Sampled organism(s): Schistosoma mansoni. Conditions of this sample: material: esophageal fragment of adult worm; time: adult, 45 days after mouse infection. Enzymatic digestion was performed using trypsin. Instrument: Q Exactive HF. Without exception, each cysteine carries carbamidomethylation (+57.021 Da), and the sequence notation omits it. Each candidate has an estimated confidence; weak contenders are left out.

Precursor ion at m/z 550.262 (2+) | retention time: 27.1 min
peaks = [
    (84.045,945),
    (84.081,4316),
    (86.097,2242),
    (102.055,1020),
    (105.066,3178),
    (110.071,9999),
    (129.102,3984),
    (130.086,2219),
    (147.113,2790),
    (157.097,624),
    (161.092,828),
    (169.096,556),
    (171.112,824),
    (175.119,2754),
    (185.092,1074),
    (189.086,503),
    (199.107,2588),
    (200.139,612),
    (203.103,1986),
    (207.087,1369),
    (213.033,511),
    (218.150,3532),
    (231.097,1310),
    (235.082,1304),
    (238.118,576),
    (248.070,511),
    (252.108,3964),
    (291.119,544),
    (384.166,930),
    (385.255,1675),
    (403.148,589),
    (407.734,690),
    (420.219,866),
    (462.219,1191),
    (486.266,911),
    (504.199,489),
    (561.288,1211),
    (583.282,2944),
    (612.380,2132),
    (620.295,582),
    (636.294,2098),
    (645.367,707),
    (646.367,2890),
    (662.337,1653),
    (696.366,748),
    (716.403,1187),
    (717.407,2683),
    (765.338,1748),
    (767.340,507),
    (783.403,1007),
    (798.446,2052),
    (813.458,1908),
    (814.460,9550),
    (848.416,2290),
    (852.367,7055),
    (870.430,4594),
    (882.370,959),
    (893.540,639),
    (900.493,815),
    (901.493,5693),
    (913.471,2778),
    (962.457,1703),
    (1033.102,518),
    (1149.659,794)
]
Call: HNWTVEDAK
Confidence in the match: almost certain
Formula: C48H70N14O16 | Monoisotopic mass: 1098.5094 Da | Matched intensity: 35% | Protein match: Cysteine and histidine-rich domain (Chord)-containing, zinc binding protein, putative (G4LYA2) | Residues: 213-221
Peak annotations:
* 147.11 = y1 +K
* 218.15 = y2 +A
* 462.22 = y4 +ED
* 561.29 = y5 +V
* 662.34 = y6 +T
* 848.42 = y7 +W
* 962.46 = y8 +N
* 252.11 = b2 +HN
* 767.34 = b6
* 882.37 = b7 +D
* 129.10 = y1-H2O
* 130.09 = y1-NH3
* 200.14 = y2-H2O
* 235.08 = b2-NH3
* 620.30 = b5-H2O
* 84.05 = imm(E-H2O)
* 84.08 = imm(K-NH3)
* 102.06 = imm(E)
* 110.07 = imm(H)
Looks chimeric with: TPSPAAQSALR, charge 2, m/z 549.80; its peaks: y1 175.12, b2 199.11, y6 645.37, y7 716.40, y8 813.46, y9 900.49